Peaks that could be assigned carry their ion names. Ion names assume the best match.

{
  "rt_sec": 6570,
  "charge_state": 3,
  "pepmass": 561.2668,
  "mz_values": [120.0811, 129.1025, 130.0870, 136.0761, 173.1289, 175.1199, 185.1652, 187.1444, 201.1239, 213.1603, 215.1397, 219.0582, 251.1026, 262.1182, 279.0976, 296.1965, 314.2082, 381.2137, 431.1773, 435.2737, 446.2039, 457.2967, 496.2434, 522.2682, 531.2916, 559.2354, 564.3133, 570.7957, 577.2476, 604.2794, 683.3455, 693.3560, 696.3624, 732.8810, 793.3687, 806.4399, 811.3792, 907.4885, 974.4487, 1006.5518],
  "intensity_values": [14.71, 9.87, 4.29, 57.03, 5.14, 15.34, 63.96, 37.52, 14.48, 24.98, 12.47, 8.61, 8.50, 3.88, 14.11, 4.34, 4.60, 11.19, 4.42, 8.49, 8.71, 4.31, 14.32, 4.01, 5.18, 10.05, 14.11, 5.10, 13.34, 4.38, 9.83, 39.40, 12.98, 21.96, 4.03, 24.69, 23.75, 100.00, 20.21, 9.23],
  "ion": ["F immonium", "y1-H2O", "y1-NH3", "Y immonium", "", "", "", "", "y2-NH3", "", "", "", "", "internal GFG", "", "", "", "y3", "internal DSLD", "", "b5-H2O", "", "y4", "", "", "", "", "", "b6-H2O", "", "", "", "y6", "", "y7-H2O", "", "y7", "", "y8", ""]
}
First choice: TTGFGMIYDSLDYAK - 90%
Mods: none
Chemical formula: C76H112N16O25S
Calculated mass: 1680.7705 Da
Error: +4.8 ppm
Intensity explained: 32%
Bond coverage: 5 of 14
Observed mass: 1680.779 Da
Residues whose order the peaks leave open: T1-I7, S10-L11, Y13-K15

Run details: The sample under study is from Mus musculus. Experimental condition: strain: A20; tumor type: B cell lymphoma; extract: membrane-enriched fraction. Proteins were proteolysed with trypsin. Peptides were fragmented with HCD and the spectra were recorded on Q Exactive.